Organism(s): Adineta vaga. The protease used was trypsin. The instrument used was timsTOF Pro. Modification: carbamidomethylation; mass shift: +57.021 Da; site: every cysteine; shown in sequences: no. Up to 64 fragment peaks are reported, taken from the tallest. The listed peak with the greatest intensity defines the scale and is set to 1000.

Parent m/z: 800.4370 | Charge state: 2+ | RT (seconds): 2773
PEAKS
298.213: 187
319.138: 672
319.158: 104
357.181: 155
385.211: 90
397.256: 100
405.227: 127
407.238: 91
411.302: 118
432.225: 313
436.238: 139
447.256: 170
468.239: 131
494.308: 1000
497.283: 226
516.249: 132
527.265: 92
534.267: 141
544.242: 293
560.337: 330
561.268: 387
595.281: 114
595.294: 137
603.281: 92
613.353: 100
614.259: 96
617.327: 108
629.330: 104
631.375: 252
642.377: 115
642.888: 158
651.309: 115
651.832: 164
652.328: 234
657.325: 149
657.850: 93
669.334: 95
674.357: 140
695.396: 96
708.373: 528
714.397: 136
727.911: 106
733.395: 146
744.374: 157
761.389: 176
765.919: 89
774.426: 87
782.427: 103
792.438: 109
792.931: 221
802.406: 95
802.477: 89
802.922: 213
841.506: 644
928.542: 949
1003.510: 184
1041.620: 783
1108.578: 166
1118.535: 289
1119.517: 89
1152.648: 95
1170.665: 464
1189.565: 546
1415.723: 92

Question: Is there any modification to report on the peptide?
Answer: No, nothing to report.

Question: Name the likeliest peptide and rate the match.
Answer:
1) ALILADDNVDIKGDK [99%]

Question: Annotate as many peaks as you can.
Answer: 298.21 (b3), 319.16 (y3), 411.30 (b4), 436.24 (y8-NH3²⁺), 447.26 (y4), 560.34 (y5), 595.29 (y11²⁺), 651.83 (y12²⁺), 652.33 (y12²⁺ 13C), 708.37 (y13²⁺), 774.43 (y7), 1003.51 (y9), 1118.54 (y10), 1189.57 (y11), 1415.72 (y13)

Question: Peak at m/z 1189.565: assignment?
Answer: At m/z 1189.565 the ion is y11, which denotes the last 11 residues (ADDNVDIKGDK), charge 1+.

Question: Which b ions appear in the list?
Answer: b3 and b4.